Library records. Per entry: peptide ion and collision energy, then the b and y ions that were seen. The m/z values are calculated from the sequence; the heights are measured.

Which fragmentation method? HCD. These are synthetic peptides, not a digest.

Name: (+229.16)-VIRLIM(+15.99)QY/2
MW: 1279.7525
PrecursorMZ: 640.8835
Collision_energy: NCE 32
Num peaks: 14
182.081 50 y1
310.140 56 y2
329.239 100 b1
356.258 31 b4^2
412.800 72 b5^2
442.323 44 b2
457.175 38 y3
486.317 41 b6^2
550.347 84 b7^2
598.424 38 b3
711.508 28 b4
824.592 62 b5
952.528 50 y7
971.627 28 b6

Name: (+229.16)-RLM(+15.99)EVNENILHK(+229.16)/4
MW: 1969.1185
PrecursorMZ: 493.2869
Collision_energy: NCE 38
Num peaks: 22
257.171 46 y2^2
313.713 9 y3^2
370.255 1 y4^2
376.276 70 y1
388.220 4 b4^2
427.276 2 y5^2
437.755 6 b5^2
491.798 1 y6^2
494.776 23 b6^2
513.335 95 y2
548.819 3 y7^2
559.297 56 b7^2
598.353 1 y8^2
616.319 100 b8^2
626.419 22 y3
672.861 10 b9^2
729.403 1 b10^2
739.503 2 y4
775.433 1 b4
874.502 1 b5
1117.587 2 b7
1231.630 5 b8

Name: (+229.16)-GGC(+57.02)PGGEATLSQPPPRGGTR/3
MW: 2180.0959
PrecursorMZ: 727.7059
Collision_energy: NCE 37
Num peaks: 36
175.119 40 y1
287.192 7 b1
322.185 4 y6^2
333.188 3 y3
344.213 11 b2
370.712 9 y7^2
390.210 20 y4
419.238 100 y8^2
483.267 11 y9^2
504.244 84 b3
526.783 9 y10^2
583.325 13 y11^2
633.849 8 y12^2
643.363 4 y6
658.318 25 b5
669.368 46 y13^2
715.339 31 b6
733.889 4 y14^2
740.416 16 y7
790.911 9 y16^2
837.469 56 y8
839.437 60 y17^2
844.382 47 b7
896.454 8 b16^2
915.419 33 b8
919.452 5 y18^2
947.963 12 y19^2
953.476 4 b18^2
965.528 3 y9
1003.999 22 b19^2
1016.467 33 b9
1052.560 8 y10
1129.551 6 b10
1165.644 4 y11
1216.583 8 b11
1344.641 13 b12